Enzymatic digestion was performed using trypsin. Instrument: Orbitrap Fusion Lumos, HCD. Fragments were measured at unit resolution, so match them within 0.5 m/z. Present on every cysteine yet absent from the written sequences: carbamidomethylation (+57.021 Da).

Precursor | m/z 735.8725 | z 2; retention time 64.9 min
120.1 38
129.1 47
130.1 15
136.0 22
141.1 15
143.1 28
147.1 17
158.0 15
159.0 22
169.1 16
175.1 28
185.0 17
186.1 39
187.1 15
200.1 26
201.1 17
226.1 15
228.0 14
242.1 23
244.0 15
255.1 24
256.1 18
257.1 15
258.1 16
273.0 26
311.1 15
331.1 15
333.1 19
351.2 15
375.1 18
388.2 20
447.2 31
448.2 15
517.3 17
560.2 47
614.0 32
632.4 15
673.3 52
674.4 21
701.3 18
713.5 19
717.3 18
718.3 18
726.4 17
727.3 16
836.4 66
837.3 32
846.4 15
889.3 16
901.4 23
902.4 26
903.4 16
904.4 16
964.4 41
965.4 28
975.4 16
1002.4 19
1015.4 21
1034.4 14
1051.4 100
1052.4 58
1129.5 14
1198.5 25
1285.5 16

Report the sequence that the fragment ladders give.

The precursor ion at m/z 735.8725 carries charge 2+, so its neutral mass is 1469.730 Da.

y ions in order from the C-terminus, measured from water plus a proton (19.018):
y1 175.1: +156.1 = R
y3 333.1: +158.0 = a gap consistent with A + S, or G + T
y4 447.2: +114.1 = N
y5 560.2: +113.0 = L/I
y6 673.3: +113.1 = L/I
y7 836.4: +163.1 = Y
y8 964.4: +128.0 = K/Q
y9 1051.4: +87.0 = S
y10 1198.5: +147.1 = F
y11 1285.5: +87.0 = S
From the last y ion up to MH+: 185.2 = a gap consistent with A + N, or G + K/Q

The b-ion series, read from the N-terminus, with a start of 1.007 (one proton):
b2 186.1: +185.1 = a gap consistent with A + N, or G + K/Q
b3 273.0: +86.9 = S

So far the sequence reads [185.1]SFS(K/Q)YLLN[158.0]R, with masses in place of the unread parts. L is written for L/I.

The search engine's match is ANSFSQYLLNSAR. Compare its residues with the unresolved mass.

- AN: calculated 185.080, observed 185.1
- SA: calculated 158.069, observed 158.0
Calculated mass 1469.726 Da; observed 1469.730 Da.

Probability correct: 0.99
Assignments: 175.1: y1, 333.1: y3, 447.2: y4, 560.2: y5, 673.3: y6, 836.4: y7, 964.4: y8, 1051.4: y9, 1198.5: y10, 1285.5: y11, 186.1: b2, 273.0: b3, 228.0: y2-18, 1034.4: y9-17, 169.1: b2-17, 255.1: b3-18, 158.0: a2 or y1-17, 120.1: F immonium, 136.0: Y immonium, 674.4: y6 M+1, 837.3: y7 M+1, 965.4: y8 M+1, 1052.4: y9 M+1